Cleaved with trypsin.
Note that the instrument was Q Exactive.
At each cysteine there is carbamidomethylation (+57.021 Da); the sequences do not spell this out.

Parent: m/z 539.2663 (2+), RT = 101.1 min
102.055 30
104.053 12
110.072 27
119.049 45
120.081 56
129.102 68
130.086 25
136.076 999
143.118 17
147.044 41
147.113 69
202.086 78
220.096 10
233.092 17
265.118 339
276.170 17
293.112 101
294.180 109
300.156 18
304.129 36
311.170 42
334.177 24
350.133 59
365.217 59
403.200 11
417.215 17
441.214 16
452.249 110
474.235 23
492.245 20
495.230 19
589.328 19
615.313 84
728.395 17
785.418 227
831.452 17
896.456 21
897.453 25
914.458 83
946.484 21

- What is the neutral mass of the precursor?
  A neutral mass of 1076.518 Da follows from (m/z − 1.00728) × 2.

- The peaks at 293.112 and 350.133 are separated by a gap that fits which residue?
  Here the gap is 57.021, a match for glycine (G) with its residue mass of 57.021.

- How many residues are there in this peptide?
  The peptide has 9 residues.

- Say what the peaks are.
  102.055 imm E; 120.081 imm F; 129.102 y1-18; 130.086 y1-17; 136.076 imm Y; 147.113 y1; 265.118 a2; 276.170 y2-18; 293.112 b2; 294.180 y2; 300.156 int. EGL; 334.177 int. GLY; 350.133 b3; 365.217 y3; 452.249 y4; 615.313 y5; 728.395 y6; 785.418 y7; 896.456 y8-18; 914.458 y8

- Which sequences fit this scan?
  YEGLYSAFK (0.99)

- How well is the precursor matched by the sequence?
  Using the theoretical m/z of 539.2662, one obtains an error of +0.2 ppm.

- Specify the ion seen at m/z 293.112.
  Ion b2 is the peak at m/z 293.112: the first 2 residues (YE), charge 1+.

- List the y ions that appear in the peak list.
  y1, y2, y3, y4, y5, y6, y7 and y8.

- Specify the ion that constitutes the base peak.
  For m/z 136.076, the assignment is imm Y: the immonium ion of tyrosine.